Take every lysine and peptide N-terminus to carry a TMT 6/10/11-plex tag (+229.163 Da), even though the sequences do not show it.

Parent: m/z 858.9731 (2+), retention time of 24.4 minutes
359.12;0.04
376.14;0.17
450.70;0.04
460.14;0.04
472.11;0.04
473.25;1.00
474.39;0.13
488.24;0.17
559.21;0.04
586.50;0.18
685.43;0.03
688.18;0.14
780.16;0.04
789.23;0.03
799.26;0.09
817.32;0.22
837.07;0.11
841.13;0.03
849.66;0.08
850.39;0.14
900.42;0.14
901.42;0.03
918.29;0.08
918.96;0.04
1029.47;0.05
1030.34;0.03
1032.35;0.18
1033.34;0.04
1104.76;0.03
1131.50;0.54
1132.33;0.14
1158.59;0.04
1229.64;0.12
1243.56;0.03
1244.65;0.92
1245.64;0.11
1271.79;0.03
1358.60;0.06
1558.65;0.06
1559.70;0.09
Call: EEAEETNVLPK
Match confidence: 99%
Molecular formula: C69[13C]8H127N15[15N]2O26
Monoisotopic mass: 1715.9347 Da
Intensity explained: 86%
Protein's organism: Homo sapiens
Neutral mass: 1715.932 Da
Stretches of unproven order: none
Fragment matches:
y1 376.14
y6^2 450.70
a2 460.14
y2 473.25
y2 M+1 474.39
b2 488.24
b3 559.21
y3 586.50
y4 685.43
b4 688.18
a5 789.23
b5-H2O 799.26
b5 817.32
y6 900.42
y6 M+1 901.42
b6 918.29
y7 1029.47
y7 M+1 1030.34
b7 1032.35
b7 M+1 1033.34
b8 1131.50
b8 M+1 1132.33
y8 1158.59
y9 1229.64
b9 1244.65
b9 M+1 1245.64
y10 1358.60

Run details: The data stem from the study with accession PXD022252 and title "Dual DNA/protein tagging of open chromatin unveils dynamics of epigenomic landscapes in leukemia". The material is from Homo sapiens. Conditions of this sample: material: nuclear lysate; extract: streptavidin enrichment of biotin-tagged chromatin proteins. The digesting enzyme was trypsin. Note that the data were acquired on LTQ Orbitrap with CID fragmentation. Low-resolution MS/MS; allow 0.5 m/z on fragment masses.